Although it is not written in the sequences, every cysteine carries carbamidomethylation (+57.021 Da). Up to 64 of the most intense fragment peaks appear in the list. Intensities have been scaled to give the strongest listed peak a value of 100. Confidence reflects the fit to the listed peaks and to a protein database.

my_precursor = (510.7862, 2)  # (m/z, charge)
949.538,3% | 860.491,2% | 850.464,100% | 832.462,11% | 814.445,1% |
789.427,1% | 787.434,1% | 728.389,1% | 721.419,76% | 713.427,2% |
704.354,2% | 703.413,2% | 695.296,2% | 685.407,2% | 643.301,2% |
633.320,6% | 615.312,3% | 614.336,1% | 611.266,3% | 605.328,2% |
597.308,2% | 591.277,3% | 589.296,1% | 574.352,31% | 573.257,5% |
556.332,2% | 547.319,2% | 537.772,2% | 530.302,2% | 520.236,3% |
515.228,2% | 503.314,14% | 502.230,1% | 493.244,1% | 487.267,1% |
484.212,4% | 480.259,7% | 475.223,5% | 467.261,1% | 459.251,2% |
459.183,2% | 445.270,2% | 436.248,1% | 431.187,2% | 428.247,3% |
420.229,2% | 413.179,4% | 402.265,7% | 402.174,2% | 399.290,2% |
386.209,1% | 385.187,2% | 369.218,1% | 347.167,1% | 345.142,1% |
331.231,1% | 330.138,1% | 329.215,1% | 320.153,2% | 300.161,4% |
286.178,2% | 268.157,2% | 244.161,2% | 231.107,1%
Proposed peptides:
1) AVEFATALAK (0.99)
Modified residues: none
Formula: C47H77N11O14
Precursor mass error: -7.1 ppm
Cleavages seen: 7 of 9
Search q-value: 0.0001
Protein: Clathrin heavy chain (PDIGIT_LOCUS14676, A0A9W4XRF2)
Location: 537-546
Precursor neutral mass: 1019.558 Da
Stretches of unproven order: L8-K10
Fragment matches: 850.46 -> y8, 721.42 -> y7, 574.35 -> y6, 503.31 -> y5, 832.46 -> y8-H2O, 402.27 -> y4, 949.54 -> y9, 556.33 -> y6-H2O, 703.41 -> y7-H2O, 331.23 -> y3

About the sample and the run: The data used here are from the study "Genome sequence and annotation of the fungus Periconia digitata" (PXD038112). organism=Periconia digitata. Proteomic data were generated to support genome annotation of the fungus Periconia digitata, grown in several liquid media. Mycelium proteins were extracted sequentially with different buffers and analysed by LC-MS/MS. The enzyme used for digestion was trypsin. Spectrometer: timsTOF Pro.